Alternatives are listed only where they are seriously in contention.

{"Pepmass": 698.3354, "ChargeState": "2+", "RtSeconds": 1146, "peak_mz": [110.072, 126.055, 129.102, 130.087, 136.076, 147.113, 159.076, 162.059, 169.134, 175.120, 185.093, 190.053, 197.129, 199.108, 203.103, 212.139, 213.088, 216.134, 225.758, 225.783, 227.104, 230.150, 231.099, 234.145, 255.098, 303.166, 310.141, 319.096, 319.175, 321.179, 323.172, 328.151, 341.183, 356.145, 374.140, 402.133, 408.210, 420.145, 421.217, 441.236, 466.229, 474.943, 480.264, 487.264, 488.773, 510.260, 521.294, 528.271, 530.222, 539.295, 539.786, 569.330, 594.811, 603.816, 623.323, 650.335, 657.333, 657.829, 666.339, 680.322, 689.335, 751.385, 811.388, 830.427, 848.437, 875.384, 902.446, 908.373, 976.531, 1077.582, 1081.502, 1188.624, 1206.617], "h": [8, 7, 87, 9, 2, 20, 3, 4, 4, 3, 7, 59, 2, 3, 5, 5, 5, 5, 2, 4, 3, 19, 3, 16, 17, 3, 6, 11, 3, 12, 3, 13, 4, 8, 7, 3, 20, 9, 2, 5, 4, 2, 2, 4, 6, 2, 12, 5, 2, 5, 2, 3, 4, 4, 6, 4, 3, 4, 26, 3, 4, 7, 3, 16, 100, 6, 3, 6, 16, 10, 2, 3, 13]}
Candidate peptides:
#1 (+42.01)-M(+15.99)ETKPTEISSSK (confidence 99%)
Elemental formula: C57H98N14O24S; Mass error: -2.6 ppm; Intensity explained: 84%; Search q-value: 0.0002; Residues whose order the peaks leave open: none
Explained peaks: y1 (147.113) | y2 (234.145) | y3 (321.179) | y4 (408.210) | y5 (521.294) | y6 (650.335) | y7 (751.385) | y8 (848.437) | y9 (976.531) | y9 2+ (488.773) | y10 (1077.582) | y10 2+ (539.295) | y11 (1206.617) | y11 2+ (603.816) | b1 (190.053) | b2 (319.096) | b3 (420.145) | b7 (875.384) | y1-H2O (129.102) | y1-NH3 (130.087) | y2-H2O (216.134) | y3-H2O (303.166) | y8-H2O (830.427) | y11-H2O (1188.624) | y11-H2O 2+ (594.811) | b2-CH4SO (255.098) | b3-CH4SO (356.145) | b3-H2O (402.133) | b7-CH4SO (811.388) | a1 (162.059) | precursor-CH4SO 2+ (666.339) | precursor-H2O 2+ (689.335) | internal PT (199.108) | internal ET-CO (203.103) | internal TK-H2O (212.139) | internal ET-H2O (213.088) | internal TK (230.150) | internal ET (231.099) | internal PTE-H2O (310.141) | internal PTE (328.151) | internal PTEI (441.236) | internal PTEIS (528.271)

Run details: Enzyme: trypsin. The experiment used HCD for fragmentation.